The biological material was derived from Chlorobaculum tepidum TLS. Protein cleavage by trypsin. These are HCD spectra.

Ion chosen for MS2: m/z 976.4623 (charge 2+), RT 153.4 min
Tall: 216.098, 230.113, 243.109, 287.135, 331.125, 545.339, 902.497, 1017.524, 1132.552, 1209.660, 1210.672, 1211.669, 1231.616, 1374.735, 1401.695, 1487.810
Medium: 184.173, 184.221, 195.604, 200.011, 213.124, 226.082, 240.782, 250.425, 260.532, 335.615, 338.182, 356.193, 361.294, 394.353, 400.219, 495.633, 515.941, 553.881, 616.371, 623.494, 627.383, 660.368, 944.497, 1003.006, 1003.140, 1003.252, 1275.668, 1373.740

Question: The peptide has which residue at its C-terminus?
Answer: That is arginine (R).

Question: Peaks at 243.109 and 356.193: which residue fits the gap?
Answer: Difference 113.084, in line with leucine or isoleucine (L/I) (residue mass 113.084).

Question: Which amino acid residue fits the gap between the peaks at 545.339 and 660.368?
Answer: Delta = 115.029; match: aspartate (D) (residue mass 115.027).

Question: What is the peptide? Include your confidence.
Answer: QNIMSM[Oxidation]VDDIEDLTGVR
Conf.: good, 85%
Other candidates: QNIM[Oxidation]SMVDDIEDLTGVR (speculative, 15%)

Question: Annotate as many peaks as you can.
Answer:
* 545.339 = y5
* 660.368 = y6
* 902.497 = y8
* 1017.524 = y9
* 1132.552 = y10
* 1231.616 = y11
* 243.109 = b2
* 356.193 = b3
* 1401.695 = y13-CH4SO
* 226.082 = b2-NH3
* 338.182 = b3-H2O